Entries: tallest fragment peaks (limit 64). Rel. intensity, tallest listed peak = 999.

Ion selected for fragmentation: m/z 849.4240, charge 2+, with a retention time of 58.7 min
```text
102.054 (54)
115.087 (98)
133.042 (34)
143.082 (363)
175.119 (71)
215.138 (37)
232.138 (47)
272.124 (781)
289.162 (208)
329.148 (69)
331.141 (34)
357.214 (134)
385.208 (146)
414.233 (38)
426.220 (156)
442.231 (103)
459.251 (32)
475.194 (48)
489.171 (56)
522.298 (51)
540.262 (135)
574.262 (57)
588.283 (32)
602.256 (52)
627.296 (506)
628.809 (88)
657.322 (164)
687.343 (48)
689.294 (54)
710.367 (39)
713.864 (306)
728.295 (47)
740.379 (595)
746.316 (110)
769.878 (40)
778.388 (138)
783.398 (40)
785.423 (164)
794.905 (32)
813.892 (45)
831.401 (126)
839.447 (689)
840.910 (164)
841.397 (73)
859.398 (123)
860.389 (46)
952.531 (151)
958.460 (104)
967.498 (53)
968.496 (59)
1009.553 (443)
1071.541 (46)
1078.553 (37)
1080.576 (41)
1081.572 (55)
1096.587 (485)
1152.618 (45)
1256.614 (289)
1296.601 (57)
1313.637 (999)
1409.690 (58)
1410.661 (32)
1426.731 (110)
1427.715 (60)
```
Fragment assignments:
102.054 E immonium
115.087 a2
133.042 C(cam) immonium
143.082 b2
175.119 y1
232.138 y2
272.124 b3
289.162 y3
331.141 int(IGC[Carbamidomethyl])
357.214 a4
385.208 b4
414.233 a5
426.220 y4
442.231 b5
540.262 y5
574.262 a6
602.256 b6
627.296 y6
628.809 y12(2+)
657.322 y13(2+)
689.294 b7
713.864 y14(2+)
728.295 b8-H2O
740.379 y7
746.316 b8
769.878 y15-NH3(2+)
778.388 y15(2+)
831.401 a9
839.447 y8
840.910 precursor-NH3(2+)
859.398 b9
952.531 y9
958.460 b10
1009.553 y10
1071.541 b11
1096.587 y11
1256.614 y12
1296.601 y13-NH3
1313.637 y13
1409.690 b14
1426.731 y14
ID: AAEIGC[Carbamidomethyl]SGIVLSNHGGR (confident)
Modifications: carbamidomethylation on C6 | Molecular formula: C69H116N24O24S | Precursor error: +1.1 ppm | Explained intensity: 88% | Order not fixed by the main ion series: none

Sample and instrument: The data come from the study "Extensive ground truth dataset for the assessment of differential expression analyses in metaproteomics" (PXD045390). The digestion used trypsin. Instrument and fragmentation method: Orbitrap Exploris 480, HCD.